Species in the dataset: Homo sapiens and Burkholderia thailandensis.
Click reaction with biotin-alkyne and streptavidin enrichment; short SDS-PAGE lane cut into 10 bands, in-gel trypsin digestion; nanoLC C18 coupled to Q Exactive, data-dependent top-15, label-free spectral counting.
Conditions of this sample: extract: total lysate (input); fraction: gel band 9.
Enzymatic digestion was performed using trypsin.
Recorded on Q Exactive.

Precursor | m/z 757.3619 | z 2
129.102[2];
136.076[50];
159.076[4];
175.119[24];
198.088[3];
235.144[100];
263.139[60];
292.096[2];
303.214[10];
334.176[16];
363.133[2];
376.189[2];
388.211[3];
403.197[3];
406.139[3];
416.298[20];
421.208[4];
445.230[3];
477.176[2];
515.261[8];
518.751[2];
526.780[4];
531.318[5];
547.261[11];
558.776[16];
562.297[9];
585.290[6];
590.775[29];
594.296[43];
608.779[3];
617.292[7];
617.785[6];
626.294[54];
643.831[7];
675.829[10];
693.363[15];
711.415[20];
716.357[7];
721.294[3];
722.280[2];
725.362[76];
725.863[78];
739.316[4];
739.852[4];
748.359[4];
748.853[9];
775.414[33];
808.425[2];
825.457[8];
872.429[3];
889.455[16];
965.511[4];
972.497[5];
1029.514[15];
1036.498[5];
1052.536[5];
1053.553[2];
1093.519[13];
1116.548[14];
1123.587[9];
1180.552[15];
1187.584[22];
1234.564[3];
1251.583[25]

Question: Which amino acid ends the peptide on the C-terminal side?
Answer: That is arginine (R).

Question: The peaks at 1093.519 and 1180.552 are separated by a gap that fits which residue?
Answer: The two peaks differ by 87.033; this matches serine (S), residue mass 87.032.

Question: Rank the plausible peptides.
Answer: YVASGM[+15.9949]NPM[+15.9949]DLKR, 99%

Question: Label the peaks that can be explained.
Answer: {"136.076": "imm. Y", "159.076": "int AS", "175.119": "y1+", "235.144": "a2+", "263.139": "b2+", "292.096": "int SGM[+15.9949]", "303.214": "y2+", "334.176": "b3+", "363.133": "int ASGM[+15.9949]", "388.211": "y6++", "403.197": "b4-H2O+", "406.139": "int SGM[+15.9949]N", "416.298": "y3+", "421.208": "b4+", "445.230": "y7++", "515.261": "y9-CH4SO++", "518.751": "y8++", "547.261": "y9++", "558.776": "y10-CH4SO++", "590.775": "y10++", "594.296": "y11-CH4SO++", "617.292": "y11-H2O++", "617.785": "y11-NH3++", "626.294": "y11++", "643.831": "y12-CH4SO++", "675.829": "y12++", "711.415": "y6-CH4SO+", "721.294": "b7-H2O+", "722.280": "b7-NH3+", "725.362": "prec-CH4SO++", "725.863": "prec-CH4SO++ iso1", "748.359": "prec-H2O++", "748.853": "prec-NH3++", "775.414": "y6+", "825.457": "y7-CH4SO+", "872.429": "y7-NH3+", "889.455": "y7+", "972.497": "y8-CH4SO+", "1029.514": "y9-CH4SO+", "1036.498": "y8+", "1093.519": "y9+", "1116.548": "y10-CH4SO+", "1180.552": "y10+", "1187.584": "y11-CH4SO+", "1234.564": "y11-NH3+", "1251.583": "y11+"}

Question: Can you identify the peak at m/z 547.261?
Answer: That peak, m/z 547.261, is y9++: the last 9 residues (GMNPMDLKR), charge 2+.

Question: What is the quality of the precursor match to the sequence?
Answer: Compared with the calculated m/z (757.3605), the error amounts to +1.8 ppm.

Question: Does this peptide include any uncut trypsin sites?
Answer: n = 1; after K12.